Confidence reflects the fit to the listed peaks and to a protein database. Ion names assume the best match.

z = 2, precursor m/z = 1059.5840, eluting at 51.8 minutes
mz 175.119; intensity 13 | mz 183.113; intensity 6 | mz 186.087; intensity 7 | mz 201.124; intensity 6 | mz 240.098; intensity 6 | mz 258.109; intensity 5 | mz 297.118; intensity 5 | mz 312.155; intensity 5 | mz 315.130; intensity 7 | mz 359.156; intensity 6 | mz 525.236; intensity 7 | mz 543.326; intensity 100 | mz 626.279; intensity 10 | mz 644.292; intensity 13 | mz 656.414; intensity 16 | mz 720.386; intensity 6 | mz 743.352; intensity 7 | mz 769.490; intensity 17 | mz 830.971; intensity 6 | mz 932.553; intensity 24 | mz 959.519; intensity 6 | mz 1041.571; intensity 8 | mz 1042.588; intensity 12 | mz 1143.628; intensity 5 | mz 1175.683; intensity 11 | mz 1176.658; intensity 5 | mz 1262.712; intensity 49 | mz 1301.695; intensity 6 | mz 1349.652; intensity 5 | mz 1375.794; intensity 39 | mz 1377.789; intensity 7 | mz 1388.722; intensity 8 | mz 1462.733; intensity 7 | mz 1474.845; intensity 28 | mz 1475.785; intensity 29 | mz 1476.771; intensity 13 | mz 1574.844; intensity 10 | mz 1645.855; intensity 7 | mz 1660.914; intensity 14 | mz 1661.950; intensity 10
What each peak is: 175.119 -> y(1), 183.113 -> b(2)-H2O, 186.087 -> int(QG), 201.124 -> b(2), 240.098 -> int(EQ-H2O), 258.109 -> int(EQ), 297.118 -> int(EQG-H2O), 312.155 -> b(3)-H2O, 315.130 -> int(EQG), 359.156 -> int(TEQ), 543.326 -> y(5), 626.279 -> b(6)-H2O, 644.292 -> b(6), 656.414 -> y(6), 743.352 -> b(7), 769.490 -> y(7), 830.971 -> y(15)++, 932.553 -> y(8), 959.519 -> y(17)++, 1175.683 -> y(10), 1262.712 -> y(11), 1349.652 -> b(12), 1375.794 -> y(12), 1462.733 -> b(13), 1474.845 -> y(13), 1660.914 -> y(15)
Best hit: VTEQGEVISDKYLIPSLAR [highly likely, 90%]
Calculated monoisotopic mass: 2117.1368 Da
Error: +7.8 ppm
Intensity explained: 76%
Neutral mass: 2117.153 Da

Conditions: This one is from Streptomyces peucetius subsp. caesius. Protein digestion was performed with trypsin. Instrument: Q Exactive HF (fragmentation by HCD).